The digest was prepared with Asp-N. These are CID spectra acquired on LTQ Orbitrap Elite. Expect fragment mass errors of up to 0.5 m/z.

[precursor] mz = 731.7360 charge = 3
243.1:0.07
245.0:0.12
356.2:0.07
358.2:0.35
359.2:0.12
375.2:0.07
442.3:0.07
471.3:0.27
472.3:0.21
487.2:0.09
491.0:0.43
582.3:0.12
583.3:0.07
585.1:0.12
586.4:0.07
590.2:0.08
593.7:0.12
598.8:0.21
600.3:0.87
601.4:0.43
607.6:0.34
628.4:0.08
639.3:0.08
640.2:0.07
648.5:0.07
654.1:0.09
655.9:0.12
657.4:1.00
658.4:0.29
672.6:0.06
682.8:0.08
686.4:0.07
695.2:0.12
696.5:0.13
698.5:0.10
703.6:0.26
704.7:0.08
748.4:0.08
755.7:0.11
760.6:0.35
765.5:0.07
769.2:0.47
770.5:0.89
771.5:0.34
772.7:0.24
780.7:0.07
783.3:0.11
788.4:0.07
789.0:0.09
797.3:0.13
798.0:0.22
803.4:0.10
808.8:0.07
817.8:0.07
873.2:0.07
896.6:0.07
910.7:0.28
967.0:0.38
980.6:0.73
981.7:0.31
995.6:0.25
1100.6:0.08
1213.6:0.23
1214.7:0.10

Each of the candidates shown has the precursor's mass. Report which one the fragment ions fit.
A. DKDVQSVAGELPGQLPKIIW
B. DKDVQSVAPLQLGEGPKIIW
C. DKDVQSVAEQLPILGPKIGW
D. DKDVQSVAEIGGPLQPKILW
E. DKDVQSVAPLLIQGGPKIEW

C, i.e. DKDVQSVAEQLPILGPKIGW. Totals of matched b and y ions: 9 for A, 7 for B, 19 for C, 10 for D and 8 for E.

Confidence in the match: secure
Ion assignments: 657.4 -> y6, 770.5 -> y7, 600.3 -> y5, 980.6 -> y9, 769.2 -> b14^2, 491.0 -> y9^2, 601.4 -> y5 iso1, 967.0 -> b18^2, 771.5 -> y7 iso1, 607.6 -> b11^2, 981.7 -> y9 iso1, 658.4 -> y6 iso1, 703.6 -> b13-18^2, 1213.6 -> b11, 797.3 -> b15^2, 655.9 -> b12^2, 582.3 -> y5-18, 1214.7 -> b11 iso1, 1100.6 -> b10, 375.2 -> y3, 586.4 -> b5, 442.3 -> y8^2